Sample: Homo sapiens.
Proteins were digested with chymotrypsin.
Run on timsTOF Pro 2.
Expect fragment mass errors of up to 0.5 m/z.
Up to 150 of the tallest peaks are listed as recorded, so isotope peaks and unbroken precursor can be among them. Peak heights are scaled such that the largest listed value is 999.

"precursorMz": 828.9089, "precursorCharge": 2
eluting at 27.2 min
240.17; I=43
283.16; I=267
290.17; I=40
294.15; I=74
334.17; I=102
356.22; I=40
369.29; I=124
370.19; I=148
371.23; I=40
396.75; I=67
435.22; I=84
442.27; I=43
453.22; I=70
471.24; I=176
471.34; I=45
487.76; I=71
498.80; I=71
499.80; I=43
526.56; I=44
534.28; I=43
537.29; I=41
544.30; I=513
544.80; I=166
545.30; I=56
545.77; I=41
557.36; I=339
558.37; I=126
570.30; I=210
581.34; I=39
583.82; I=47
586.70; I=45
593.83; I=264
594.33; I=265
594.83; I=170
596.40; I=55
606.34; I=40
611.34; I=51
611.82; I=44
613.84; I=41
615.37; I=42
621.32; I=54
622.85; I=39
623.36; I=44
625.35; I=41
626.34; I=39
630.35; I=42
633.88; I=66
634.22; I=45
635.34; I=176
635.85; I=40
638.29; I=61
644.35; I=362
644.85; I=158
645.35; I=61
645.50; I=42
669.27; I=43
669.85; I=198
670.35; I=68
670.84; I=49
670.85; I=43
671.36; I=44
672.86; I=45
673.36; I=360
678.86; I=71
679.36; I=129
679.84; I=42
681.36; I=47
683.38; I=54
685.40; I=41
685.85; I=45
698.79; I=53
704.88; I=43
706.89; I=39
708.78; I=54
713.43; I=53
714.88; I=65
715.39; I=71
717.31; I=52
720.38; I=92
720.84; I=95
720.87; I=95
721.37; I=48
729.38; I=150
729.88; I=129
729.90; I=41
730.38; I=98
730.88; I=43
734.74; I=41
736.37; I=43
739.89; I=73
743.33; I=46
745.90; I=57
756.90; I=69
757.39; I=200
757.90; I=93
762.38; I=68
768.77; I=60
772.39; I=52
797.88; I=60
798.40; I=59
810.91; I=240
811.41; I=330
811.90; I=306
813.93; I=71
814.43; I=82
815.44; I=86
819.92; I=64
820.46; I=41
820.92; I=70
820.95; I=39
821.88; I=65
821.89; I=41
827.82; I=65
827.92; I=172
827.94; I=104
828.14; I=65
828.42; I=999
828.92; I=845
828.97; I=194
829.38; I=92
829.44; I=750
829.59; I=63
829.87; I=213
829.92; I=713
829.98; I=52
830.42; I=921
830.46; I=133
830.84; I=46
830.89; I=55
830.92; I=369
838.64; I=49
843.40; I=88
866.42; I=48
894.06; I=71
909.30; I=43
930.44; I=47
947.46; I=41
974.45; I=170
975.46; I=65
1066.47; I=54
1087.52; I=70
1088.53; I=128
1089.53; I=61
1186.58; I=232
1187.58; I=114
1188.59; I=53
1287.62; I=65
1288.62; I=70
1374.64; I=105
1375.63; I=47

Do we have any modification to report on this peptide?
Yes, the peptide has carbamidomethylation on C7 and carbamidomethylation on C8.

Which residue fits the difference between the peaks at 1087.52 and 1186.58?
The gap equals 99.06 and corresponds to valine (V), which has a residue mass of 99.07.

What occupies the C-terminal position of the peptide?
Tyrosine, i.e. Y.

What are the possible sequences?
RLVTSPC(+57.02)C(+57.02)IVTSTY
Assignment confidence: 0.99
Not ruled out: none close

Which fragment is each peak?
{"283.16": "y2 +TY", "370.19": "y3 +S", "471.24": "y4 +T", "570.30": "y5 +V", "683.38": "y6 +I", "843.40": "y7 +C(+57.02)", "1288.62": "y11", "369.29": "b3 +RLV", "557.36": "b5 +TS", "814.43": "b7 +PC(+57.02)", "974.45": "b8 +C(+57.02)", "1087.52": "b9 +I", "544.30": "b9^2", "1186.58": "b10 +V", "593.83": "b10^2", "1287.62": "b11 +T", "644.35": "b11^2", "1374.64": "b12 +S", "819.92": "precursor-18^2", "371.23": "y3 iso1", "558.37": "b5 iso1", "975.46": "b8 iso1", "1375.63": "b12 iso1"}

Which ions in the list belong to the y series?
y2, y3, y4, y5, y6, y7 and y11.

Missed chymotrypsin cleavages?
The chain stayed uncut after L2, which makes 1.

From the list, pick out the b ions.
b3, b5, b7, b8, b9, b10, b11 and b12.